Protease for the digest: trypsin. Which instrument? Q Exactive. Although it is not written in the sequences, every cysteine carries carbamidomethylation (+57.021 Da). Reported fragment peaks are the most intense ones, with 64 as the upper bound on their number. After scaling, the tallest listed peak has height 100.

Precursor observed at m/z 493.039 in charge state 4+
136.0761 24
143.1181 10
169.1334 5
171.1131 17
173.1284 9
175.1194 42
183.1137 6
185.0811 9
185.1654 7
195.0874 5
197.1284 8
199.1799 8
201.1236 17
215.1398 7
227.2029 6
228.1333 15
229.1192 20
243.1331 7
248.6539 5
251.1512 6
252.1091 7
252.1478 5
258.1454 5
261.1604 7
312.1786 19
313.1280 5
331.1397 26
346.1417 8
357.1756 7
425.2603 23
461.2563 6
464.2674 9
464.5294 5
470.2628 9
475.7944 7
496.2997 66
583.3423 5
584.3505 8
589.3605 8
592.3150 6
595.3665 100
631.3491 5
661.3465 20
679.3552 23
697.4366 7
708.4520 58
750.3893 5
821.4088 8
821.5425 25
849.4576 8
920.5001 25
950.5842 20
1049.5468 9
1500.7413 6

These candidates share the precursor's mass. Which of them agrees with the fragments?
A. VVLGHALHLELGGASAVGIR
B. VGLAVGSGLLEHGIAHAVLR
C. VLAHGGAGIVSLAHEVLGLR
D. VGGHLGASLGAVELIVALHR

Select D (VGGHLGASLGAVELIVALHR). Ion matches (b and y): 1 for A, 3 for B, 1 for C and 17 for D.

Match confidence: 99%
Annotation: 175.12 -> y1, 312.18 -> y2, 425.26 -> y3, 496.30 -> y4, 248.65 -> y4(2+), 595.37 -> y5, 708.45 -> y6, 821.54 -> y7, 950.58 -> y8, 475.79 -> y8(2+), 589.36 -> y11(2+), 464.27 -> b5, 592.32 -> b7, 679.36 -> b8, 849.46 -> b10, 920.50 -> b11, 631.35 -> b14(2+), 661.35 -> b8-H2O, 143.12 -> internal-LG-CO, 171.11 -> internal-LG, 173.13 -> internal-SL-CO, 183.11 -> internal-SL-H2O, 195.09 -> internal-GH, 201.12 -> internal-SL, 215.14 -> internal-EL-CO, 228.13 -> internal-GAV, 229.12 -> internal-VE, 243.13 -> internal-EL, 251.15 -> internal-HL, 252.11 -> internal-GGH, 258.15 -> internal-SLG, 357.18 -> internal-GAVE